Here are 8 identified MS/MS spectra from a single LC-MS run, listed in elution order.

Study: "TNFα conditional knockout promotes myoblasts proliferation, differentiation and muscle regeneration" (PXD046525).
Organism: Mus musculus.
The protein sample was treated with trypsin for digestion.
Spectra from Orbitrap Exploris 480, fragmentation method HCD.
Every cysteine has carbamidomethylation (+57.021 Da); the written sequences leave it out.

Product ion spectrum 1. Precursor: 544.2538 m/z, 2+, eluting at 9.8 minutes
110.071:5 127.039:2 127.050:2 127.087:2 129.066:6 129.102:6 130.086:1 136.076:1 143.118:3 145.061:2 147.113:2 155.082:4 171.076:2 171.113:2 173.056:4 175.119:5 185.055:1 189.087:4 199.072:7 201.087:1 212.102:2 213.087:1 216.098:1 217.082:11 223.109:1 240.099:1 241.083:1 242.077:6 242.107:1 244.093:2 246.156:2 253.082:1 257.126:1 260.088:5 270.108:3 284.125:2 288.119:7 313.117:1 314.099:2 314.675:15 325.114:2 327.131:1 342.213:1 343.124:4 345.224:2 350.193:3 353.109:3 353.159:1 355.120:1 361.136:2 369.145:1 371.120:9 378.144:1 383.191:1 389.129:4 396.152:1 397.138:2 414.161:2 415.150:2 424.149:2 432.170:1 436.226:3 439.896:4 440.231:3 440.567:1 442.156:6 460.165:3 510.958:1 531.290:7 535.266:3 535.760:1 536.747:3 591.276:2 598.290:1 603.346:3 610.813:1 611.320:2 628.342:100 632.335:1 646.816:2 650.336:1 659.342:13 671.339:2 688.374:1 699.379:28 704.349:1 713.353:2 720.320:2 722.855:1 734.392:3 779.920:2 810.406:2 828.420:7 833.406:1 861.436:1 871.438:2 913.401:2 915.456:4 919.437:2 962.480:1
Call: GDSEAPGEVAR
Match confidence: 0.99
Monoisotopic mass: 1086.4942 Da
From protein: E3 ubiquitin-protein ligase BRE1B (Rnf40, Q3U319)
Ions assigned:
175.119  y1
246.156  y2
345.224  y3
531.290  y5
628.342  y6
314.675  y6++
699.379  y7
350.193  y7++
828.420  y8
915.456  y9
173.056  b2
260.088  b3
389.129  b4
460.165  b5
913.401  b10
611.320  y6-NH3
810.406  y8-H2O
242.077  b3-H2O
371.120  b4-H2O
442.156  b5-H2O
145.061  a2
361.136  a4
432.170  a5
127.087  int(PG-CO)
143.118  int(VA-CO)
155.082  int(PG)
171.113  int(VA)
189.087  int(SE-CO)
199.072  int(SE-H2O)
201.087  int(EA)
217.082  int(SE)
270.108  int(SEA-H2O)
284.125  int(PGE)
288.119  int(SEA)
383.191  int(PGEV)

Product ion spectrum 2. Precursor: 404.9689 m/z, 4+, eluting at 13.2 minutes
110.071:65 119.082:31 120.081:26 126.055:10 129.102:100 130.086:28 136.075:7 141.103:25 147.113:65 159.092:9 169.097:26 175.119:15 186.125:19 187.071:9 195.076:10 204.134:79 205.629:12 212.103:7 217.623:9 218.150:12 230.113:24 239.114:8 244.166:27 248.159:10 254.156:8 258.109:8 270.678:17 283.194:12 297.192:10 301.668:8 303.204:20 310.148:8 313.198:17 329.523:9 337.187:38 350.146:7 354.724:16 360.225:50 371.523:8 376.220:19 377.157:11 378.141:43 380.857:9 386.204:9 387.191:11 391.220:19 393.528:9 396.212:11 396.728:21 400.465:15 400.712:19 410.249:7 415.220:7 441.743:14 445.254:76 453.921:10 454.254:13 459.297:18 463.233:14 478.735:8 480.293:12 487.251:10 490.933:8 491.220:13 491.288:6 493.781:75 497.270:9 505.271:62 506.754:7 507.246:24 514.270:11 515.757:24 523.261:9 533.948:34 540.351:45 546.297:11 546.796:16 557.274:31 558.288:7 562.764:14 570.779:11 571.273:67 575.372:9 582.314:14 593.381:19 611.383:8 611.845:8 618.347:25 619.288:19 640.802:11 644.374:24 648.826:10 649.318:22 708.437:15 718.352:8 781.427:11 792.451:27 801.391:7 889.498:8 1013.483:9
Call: QEHIQVTHGQVGVGK
Match confidence: 0.99
Monoisotopic mass: 1615.8431 Da
From protein: Titin (Ttn, A2ASS6)
Ions assigned:
147.113  y1
204.134  y2
303.204  y3
360.225  y4
459.297  y5
644.374  y7
781.427  y8
391.220  y8++
441.743  y9++
611.845  y12++
453.921  y13+++
258.109  b2
487.251  b8++
515.757  b9++
129.102  y1-H2O
130.086  y1-NH3
186.125  y2-H2O
546.297  y11-H2O++
546.796  y11-NH3++
377.157  b3-H2O
378.141  b3-NH3
491.220  b4-NH3
619.288  b5-NH3
310.148  b5-NH3++
718.352  b6-NH3
478.735  b8-NH3++
1013.483  b9-NH3
506.754  b9-H2O++
507.246  b9-NH3++
570.779  b10-H2O++
571.273  b10-NH3++
648.826  b12-H2O++
649.318  b12-NH3++
230.113  a2
400.465  prec-H2O++++
400.712  prec-NH3++++
239.114  int(TH)
110.071  Imm-H
Probably mixed in: TQPPPLQAAHR, 3+, precursor 405.89. Ions: y1 175.119, y4 454.254, y5 582.314, y7 792.451, y8 889.498

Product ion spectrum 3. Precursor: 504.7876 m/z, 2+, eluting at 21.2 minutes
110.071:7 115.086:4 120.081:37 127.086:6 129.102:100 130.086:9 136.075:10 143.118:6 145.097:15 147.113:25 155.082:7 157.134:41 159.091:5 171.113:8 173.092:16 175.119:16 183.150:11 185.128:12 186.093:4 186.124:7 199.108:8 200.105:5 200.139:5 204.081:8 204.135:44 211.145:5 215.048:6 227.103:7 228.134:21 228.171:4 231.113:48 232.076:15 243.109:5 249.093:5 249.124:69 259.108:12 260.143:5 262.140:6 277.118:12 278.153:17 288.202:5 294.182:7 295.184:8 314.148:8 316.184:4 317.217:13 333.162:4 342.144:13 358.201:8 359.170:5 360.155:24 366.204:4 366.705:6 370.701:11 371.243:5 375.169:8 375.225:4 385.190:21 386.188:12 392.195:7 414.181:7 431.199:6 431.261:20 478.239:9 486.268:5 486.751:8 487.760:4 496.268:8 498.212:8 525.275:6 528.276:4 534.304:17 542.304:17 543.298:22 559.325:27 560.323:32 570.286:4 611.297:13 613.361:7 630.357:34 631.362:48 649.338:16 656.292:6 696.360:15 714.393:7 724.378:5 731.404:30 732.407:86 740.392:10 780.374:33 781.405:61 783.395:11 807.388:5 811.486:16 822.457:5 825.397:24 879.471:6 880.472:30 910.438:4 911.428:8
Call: KVGILYCR
Match confidence: 0.90
Monoisotopic mass: 1007.5586 Da
From protein: Signal-induced proliferation-associated protein 1 (Sipa1, Q5DTP8)
Ions assigned:
175.119  y1
498.212  y3
611.297  y4
724.378  y5
781.405  y6
880.472  y7
228.171  b2
211.145  b2-NH3
496.268  prec-NH3++
136.075  Imm-Y
Probably mixed in: EFTAQNLGK, 2+, precursor 504.26. Ions: y1 147.113, y2 204.135, b2 277.118, y3 317.217, y4 431.261, y6 630.357, y7 731.404

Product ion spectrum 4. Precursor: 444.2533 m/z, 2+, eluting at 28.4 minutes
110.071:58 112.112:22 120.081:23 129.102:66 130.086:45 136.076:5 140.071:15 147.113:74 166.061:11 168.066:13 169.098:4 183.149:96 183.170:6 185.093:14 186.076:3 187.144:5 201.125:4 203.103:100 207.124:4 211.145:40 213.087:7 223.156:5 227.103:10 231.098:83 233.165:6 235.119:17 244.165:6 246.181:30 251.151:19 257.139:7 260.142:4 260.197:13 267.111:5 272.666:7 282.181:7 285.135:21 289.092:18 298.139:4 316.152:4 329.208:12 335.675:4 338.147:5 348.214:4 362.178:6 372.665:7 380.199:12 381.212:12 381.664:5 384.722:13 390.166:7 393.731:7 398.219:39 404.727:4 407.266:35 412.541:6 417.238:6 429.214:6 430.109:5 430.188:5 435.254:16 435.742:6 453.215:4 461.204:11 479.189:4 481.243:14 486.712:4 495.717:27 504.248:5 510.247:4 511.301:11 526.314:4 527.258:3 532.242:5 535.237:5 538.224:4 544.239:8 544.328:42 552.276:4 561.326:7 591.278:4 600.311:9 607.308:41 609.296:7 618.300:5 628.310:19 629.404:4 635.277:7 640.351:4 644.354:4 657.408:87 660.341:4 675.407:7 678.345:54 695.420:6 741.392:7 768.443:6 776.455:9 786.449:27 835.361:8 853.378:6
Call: TEIHFLK
Match confidence: 0.99
Monoisotopic mass: 886.4913 Da
From protein: Integrin alpha-7 (Itga7, Q61738)
Ions assigned:
147.113  y1
260.197  y2
407.266  y3
544.328  y4
272.666  y4++
657.408  y5
329.208  y5++
786.449  y6
393.731  y6++
231.098  b2
481.243  b4
628.310  b5
741.392  b6
129.102  y1-H2O
130.086  y1-NH3
526.314  y4-H2O
768.443  y6-H2O
384.722  y6-H2O++
213.087  b2-H2O
203.103  a2
600.311  a5
435.742  prec-NH3++
223.156  int(IH-CO)
251.151  int(IH)
257.139  int(HF-CO)
285.135  int(HF)
398.219  int(IHF)
511.301  int(IHFL)
527.258  int(EIHF)
110.071  Imm-H
120.081  Imm-F

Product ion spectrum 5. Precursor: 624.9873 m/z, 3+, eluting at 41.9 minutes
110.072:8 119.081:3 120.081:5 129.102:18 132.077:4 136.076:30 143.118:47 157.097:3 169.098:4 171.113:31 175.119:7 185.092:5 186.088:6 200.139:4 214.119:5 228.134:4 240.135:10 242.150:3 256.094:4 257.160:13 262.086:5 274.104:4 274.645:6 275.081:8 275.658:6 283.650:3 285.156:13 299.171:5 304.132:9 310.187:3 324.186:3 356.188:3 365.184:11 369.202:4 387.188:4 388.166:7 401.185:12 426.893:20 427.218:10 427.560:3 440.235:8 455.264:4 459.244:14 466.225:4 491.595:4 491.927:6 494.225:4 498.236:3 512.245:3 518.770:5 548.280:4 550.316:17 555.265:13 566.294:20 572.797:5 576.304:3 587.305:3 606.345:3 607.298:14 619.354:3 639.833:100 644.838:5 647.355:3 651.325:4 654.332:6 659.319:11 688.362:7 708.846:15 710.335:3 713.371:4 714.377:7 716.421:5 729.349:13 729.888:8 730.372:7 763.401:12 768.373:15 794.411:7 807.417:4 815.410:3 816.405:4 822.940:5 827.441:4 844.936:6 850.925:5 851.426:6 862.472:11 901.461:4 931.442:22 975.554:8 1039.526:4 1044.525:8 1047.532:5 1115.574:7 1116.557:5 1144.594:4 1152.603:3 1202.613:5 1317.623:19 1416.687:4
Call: [Acetyl]-AATEAVHHIHLQNFSR
Match confidence: 0.90
Monoisotopic mass: 1871.9391 Da
From protein: Zinc finger and BTB domain-containing protein 45 (Zbtb45, Q52KG4)
Ions assigned:
175.119  y1
651.325  y5
901.461  y7
576.304  y9++
644.838  y10++
729.888  y12++
794.411  y13++
844.936  y14++
587.305  y15+++
185.092  b2
157.097  a2
110.072  Imm-H
120.081  Imm-F

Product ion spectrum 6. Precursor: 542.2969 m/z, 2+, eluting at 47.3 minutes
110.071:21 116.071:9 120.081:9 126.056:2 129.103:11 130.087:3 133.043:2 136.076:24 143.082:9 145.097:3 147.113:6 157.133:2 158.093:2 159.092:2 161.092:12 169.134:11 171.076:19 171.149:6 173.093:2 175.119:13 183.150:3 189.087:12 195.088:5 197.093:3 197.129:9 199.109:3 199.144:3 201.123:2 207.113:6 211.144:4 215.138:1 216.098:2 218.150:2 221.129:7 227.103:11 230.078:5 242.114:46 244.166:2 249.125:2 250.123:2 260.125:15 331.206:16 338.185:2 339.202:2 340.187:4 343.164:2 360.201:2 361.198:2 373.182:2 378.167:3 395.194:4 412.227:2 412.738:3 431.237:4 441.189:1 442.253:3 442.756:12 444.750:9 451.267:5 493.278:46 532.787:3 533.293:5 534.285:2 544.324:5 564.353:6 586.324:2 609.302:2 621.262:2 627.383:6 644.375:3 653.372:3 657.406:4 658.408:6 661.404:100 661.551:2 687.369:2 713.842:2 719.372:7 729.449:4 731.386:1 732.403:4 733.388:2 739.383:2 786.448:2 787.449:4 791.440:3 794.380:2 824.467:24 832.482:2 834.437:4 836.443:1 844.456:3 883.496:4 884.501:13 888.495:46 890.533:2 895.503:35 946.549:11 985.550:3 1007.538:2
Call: STAYPLLYR
Match confidence: 0.99
Monoisotopic mass: 1082.5760 Da
From protein: Nuclear receptor corepressor 2 (Ncor2, Q9WU42)
Ions assigned:
175.119  y1
338.185  y2
451.267  y3
564.353  y4
661.404  y5
331.206  y5++
824.467  y6
412.738  y6++
895.503  y7
189.087  b2
260.125  b3
158.093  y1-NH3
644.375  y5-NH3
171.076  b2-H2O
242.114  b3-H2O
161.092  a2
533.293  prec-H2O++
145.097  int(TA-CO)
173.093  int(TA)
183.150  int(PL-CO)
211.144  int(PL)
136.076  Imm-Y

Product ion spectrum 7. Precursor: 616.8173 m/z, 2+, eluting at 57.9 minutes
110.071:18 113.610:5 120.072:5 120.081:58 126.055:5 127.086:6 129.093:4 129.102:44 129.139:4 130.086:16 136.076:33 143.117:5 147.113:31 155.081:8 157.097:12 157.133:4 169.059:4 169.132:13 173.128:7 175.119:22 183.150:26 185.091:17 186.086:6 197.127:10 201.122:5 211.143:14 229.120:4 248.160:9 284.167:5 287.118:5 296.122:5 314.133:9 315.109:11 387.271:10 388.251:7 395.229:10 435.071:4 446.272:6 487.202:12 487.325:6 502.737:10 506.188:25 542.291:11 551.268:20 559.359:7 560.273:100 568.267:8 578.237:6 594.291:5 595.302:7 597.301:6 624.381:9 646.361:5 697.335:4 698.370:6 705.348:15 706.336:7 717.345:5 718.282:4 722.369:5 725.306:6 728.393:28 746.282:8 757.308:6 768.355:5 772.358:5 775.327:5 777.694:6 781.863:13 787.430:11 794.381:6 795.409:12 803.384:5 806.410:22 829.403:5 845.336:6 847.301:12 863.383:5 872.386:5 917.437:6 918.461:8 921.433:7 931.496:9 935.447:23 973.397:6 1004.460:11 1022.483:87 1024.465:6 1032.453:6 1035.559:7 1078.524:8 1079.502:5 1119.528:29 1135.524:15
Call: LPSETYFFTK
Match confidence: 0.99
Monoisotopic mass: 1231.6125 Da
From protein: Zinc finger BED domain-containing protein 6 (Zbed6, D2EAC2)
Ions assigned:
147.113  y1
248.160  y2
395.229  y3
542.291  y4
705.348  y5
806.410  y6
935.447  y7
1022.483  y8
1119.528  y9
560.273  y9++
211.143  b2
129.102  y1-H2O
130.086  y1-NH3
917.437  y7-H2O
1004.460  y8-H2O
502.737  y8-H2O++
551.268  y9-H2O++
183.150  a2
157.097  int(PS-CO)
185.091  int(PS)
296.122  int(PSE-H2O)
314.133  int(PSE)
120.081  Imm-F
136.076  Imm-Y

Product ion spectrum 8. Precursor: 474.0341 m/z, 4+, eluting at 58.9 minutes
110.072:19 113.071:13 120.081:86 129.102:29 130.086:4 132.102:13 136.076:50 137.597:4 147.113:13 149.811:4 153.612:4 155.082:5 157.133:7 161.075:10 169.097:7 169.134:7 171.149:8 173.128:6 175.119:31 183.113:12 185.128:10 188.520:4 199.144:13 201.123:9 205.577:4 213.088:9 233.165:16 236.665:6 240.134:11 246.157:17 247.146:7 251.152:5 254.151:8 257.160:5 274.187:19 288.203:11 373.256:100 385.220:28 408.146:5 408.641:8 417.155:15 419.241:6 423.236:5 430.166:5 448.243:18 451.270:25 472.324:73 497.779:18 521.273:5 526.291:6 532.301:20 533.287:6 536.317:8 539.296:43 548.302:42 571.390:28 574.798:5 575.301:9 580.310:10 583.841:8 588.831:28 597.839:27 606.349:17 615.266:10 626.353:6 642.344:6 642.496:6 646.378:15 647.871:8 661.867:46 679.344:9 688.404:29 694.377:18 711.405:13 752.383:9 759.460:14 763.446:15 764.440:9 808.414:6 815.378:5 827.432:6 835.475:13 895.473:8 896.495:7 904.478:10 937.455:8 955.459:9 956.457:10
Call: APIHLPEHVTVQVVVVR
Match confidence: 0.99
Monoisotopic mass: 1892.0996 Da
From protein: Beta-parvin (Parvb, Q9ES46)
Ions assigned:
175.119  y1
274.187  y2
137.597  y2++
373.256  y3
472.324  y4
236.665  y4++
571.390  y5
169.097  b2
419.241  b4
895.473  b8
448.243  b8++
497.779  b9++
548.302  b10++
597.839  b11++
661.867  b12++
711.405  b13++
257.160  y2-NH3
539.296  b10-H2O++
588.831  b11-H2O++
171.149  int(VV-CO)
173.128  int(VT-CO)
183.113  int(VT-H2O)
199.144  int(VV)
201.123  int(VT)
251.152  int(IH)
110.072  Imm-H